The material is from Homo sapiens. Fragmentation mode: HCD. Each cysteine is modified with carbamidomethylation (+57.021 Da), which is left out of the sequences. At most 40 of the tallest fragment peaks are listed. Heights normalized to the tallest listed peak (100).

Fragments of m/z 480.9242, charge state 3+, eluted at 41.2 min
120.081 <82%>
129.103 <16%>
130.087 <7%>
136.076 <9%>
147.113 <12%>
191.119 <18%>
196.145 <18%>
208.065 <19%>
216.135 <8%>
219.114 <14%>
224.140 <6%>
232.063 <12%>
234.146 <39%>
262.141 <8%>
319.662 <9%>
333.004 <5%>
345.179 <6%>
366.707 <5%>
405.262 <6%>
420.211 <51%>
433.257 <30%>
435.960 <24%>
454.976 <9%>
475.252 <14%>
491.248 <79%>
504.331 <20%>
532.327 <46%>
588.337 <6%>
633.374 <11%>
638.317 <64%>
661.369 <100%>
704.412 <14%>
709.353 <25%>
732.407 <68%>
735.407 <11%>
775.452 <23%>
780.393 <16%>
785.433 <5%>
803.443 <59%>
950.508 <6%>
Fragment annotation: 147.11 [y1 +K] | 234.15 [y2 +S] | 420.21 [y4 +GE] | 491.25 [y5 +A] | 638.32 [y6 +F] | 319.66 [y6++] | 709.35 [y7 +A] | 780.39 [y8 +A] | 433.26 [b3 +RLY] | 532.33 [b4 +V] | 661.37 [b5 +E] | 732.41 [b6 +A] | 366.71 [b6++] | 803.44 [b7 +A] | 950.51 [b8 +F] | 129.10 [y1-H2O] | 130.09 [y1-NH3] | 216.14 [y2-H2O] | 345.18 [y3-H2O] | 785.43 [b7-H2O] | 405.26 [a3] | 504.33 [a4] | 633.37 [a5] | 704.41 [a6] | 775.45 [a7] | 475.25 [precursor-NH3+++] | 191.12 [internal-AF-CO] | 219.11 [internal-AF] | 120.08 [imm F] | 136.08 [imm Y]
Putative peptide: RLYVEAAFAGESK
ID confidence: 99%
Modifications: none | Matched intensity: 88% | Backbone bonds with an ion: 9 of 12 | Protein: Neprilysin (MME, P08473) | Location: 425-437 | Measured neutral mass: 1439.751 Da